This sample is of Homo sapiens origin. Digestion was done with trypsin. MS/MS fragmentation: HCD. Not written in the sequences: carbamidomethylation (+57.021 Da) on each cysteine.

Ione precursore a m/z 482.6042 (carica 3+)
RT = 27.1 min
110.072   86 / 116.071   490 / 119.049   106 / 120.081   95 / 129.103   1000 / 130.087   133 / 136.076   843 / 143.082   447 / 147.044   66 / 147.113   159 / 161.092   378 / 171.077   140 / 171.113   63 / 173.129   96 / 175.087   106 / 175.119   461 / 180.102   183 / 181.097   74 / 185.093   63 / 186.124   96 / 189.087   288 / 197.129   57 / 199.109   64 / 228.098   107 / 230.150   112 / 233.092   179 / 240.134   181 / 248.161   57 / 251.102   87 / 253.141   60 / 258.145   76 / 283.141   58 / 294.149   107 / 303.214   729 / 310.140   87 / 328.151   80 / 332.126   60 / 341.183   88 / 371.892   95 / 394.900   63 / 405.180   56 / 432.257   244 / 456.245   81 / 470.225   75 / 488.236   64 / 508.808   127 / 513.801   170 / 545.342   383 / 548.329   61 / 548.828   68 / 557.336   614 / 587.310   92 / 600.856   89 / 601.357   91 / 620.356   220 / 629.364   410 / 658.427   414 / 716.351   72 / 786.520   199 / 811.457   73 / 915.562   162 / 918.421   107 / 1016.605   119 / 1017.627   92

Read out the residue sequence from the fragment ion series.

Precursor record: m/z 482.6042 | charge 3+ | neutral mass 1444.791 Da.

y series, read from the C-terminus, beginning at water plus a proton (19.018):
y1 175.119: +156.101 = R
y2 303.214: +128.095 = K
y3 432.257: +129.043 = E
y4 545.342: +113.085 = L/I
y5 658.427: +113.085 = L/I
y6 786.520: +128.093 = K
y7 915.562: +129.042 = E
y8 1016.605: +101.043 = T
From the last y ion to the intact peptide (MH+): 429.19 = an unresolved gap

Together the steps give {429.19}TEKLLEKR, with each open stretch written as its mass. Read L as L or I.

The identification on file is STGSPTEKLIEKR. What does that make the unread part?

429.19 Da is STGSP, whose residues add up to 429.186.
Peptide mass: 1444.789 Da (calculated).

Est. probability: 99%
Assignments:
  161.092 a2
  171.077 b2-H2O
  171.113 int(PT-CO)
  175.119 y1
  181.097 int(PT-H2O)
  185.093 int(SP)
  189.087 b2
  199.109 int(PT)
  228.098 b3-H2O
  230.150 int(EK-CO)
  240.134 int(EK-H2O)
  258.145 int(EK)
  303.214 y2
  310.140 int(PTE-H2O)
  328.151 int(PTE)
  432.257 y3
  456.245 int(PTEK)
  508.808 y8^2
  545.342 y4
  548.329 y9-H2O^2
  548.828 y9-NH3^2
  557.336 y9^2
  600.856 y10^2
  601.357 y10^2 isotope
  620.356 y11-H2O^2
  629.364 y11^2
  658.427 y5
  786.520 y6
  915.562 y7
  1016.605 y8